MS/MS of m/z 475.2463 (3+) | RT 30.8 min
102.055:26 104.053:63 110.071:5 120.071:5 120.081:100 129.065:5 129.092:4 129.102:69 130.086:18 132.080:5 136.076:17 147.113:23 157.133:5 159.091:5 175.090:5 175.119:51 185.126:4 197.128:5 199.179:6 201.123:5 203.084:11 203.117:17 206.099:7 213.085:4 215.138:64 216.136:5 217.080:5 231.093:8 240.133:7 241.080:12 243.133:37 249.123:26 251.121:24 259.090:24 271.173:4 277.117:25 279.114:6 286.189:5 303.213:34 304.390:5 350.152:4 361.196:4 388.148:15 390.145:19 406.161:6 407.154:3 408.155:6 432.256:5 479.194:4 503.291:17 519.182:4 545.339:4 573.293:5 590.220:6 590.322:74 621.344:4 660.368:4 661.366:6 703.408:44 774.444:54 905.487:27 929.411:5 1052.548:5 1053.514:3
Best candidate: IEEFMALSAEKR
Confidence: confident
Other contenders: -
Molecular formula: C62H102N16O20S
Calculated monoisotopic mass: 1422.7177 Da
Error: -0.4 ppm
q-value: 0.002
Protein: Uncharacterized protein (PCOR1329_LOCUS47483, A0ABN9UCZ9)
Protein positions: 127-138
Measured neutral mass: 1422.717 Da
Peak labels:
175.119  y1
303.213  y2
432.256  y3
503.291  y4
590.322  y5
703.408  y6
774.444  y7
905.487  y8
1052.548  y9
243.133  b2
286.189  y2-NH3
573.293  y5-NH3
215.138  a2
157.133  int(AL-CO)
175.090  int(MA-CO)
185.126  int(AL)
201.123  int(LS)
203.084  int(MA)
241.080  int(EE-H2O)
249.123  int(EF-CO)
251.121  int(FM-CO)
259.090  int(EE)
277.117  int(EF)
279.114  int(FM)
350.152  int(FMA)
388.148  int(EEF-H2O)
390.145  int(EFM-H2O)
406.161  int(EEF)
408.155  int(EFM)
479.194  int(EFMA)
102.055  Imm-E
104.053  Imm-M
120.081  Imm-F

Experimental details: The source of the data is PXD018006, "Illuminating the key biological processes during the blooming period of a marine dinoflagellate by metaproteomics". Sample origin: Prorocentrum donghaiense. Recorded for this sample: material: cells (field phytoplankton); setting: coastal sea, dinoflagellate bloom area; extract: tryptic peptides, high-pH reversed-phase fraction. Cleaved with trypsin. The instrument was Q Exactive HF, and the fragmentation method was HCD.